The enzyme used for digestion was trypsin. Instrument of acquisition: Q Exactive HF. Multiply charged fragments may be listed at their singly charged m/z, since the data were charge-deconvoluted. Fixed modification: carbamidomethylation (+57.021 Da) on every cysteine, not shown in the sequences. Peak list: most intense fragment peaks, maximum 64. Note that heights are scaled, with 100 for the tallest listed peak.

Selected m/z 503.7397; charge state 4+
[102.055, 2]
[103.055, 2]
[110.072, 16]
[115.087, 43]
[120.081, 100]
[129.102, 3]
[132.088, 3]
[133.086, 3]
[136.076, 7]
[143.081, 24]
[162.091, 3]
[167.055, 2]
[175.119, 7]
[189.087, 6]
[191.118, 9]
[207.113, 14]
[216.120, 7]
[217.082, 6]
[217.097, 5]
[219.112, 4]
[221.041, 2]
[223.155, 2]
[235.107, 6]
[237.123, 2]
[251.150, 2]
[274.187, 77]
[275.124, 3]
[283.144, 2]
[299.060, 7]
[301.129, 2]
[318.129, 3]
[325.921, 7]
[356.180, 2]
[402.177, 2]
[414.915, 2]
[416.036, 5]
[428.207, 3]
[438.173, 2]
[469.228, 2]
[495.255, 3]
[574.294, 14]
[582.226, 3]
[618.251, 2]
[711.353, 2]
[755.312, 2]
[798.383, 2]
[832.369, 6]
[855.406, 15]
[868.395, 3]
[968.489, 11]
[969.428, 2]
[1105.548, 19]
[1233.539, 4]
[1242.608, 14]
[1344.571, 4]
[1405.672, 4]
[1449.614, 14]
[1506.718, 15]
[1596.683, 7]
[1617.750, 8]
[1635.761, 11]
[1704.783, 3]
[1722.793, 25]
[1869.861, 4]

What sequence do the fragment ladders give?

The precursor sits at m/z 503.7397 with charge 4+, so the neutral mass is 2010.930 Da.

y series read C-terminus first; origin at water plus a proton (19.018):
y1 175.119: +156.101 = R
y2 274.187: +99.068 = V
y 574.294: +300.107 = a gap that could be H + Y, or N + W
y 711.353: +137.059 = H
y 798.383: +87.030 = S
y 855.406: +57.023 = G
y 968.489: +113.083 = L/I
y 1105.548: +137.059 = H
y 1242.608: +137.060 = H
y 1405.672: +163.064 = Y
y 1506.718: +101.046 = T
y 1635.761: +129.043 = E
y 1722.793: +87.032 = S
y 1869.861: +147.068 = F
Difference between MH+ and the last y ion: 142.08 = possibly A + A

These singly charged ions give only part of the sequence: {142.08}FSETYHHLGSH{300.107}VR. L = Leu or Ile.

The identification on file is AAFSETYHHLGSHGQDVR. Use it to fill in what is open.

AA accounts for the 142.08 gap (calc. 142.074).
GQD accounts for the 300.107 gap (calc. 300.107).
Total: 2010.930 Da calculated, 2010.930 Da from the precursor.

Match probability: 99%
Assignments: {"120.081": "Imm-F", "274.187": "y2", "115.087": "a2", "1722.793": "y15", "143.081": "b2", "1105.548": "y10", "110.072": "Imm-H", "1506.718": "y13", "855.406": "y8", "574.294": "y5", "1242.608": "y11", "207.113": "internal-FS-CO", "1635.761": "y14", "968.489": "y9", "191.118": "internal-AF-CO", "1617.750": "y14-H2O", "175.119": "y1", "136.076": "Imm-Y", "235.107": "internal-FS", "217.082": "internal-SE", "189.087": "internal-SE-CO", "217.097": "internal-FS-H2O", "1869.861": "y16", "1405.672": "y12", "219.112": "internal-AF", "1704.783": "y15-H2O", "275.124": "internal-HH", "318.129": "internal-SET", "428.207": "y8 2+", "251.150": "internal-HL", "711.353": "y6", "356.180": "y6 2+", "102.055": "Imm-E", "301.129": "internal-YH", "798.383": "y7", "402.177": "internal-TYH", "469.228": "y12 3+", "438.173": "internal-HGQD", "223.155": "internal-HL-CO"}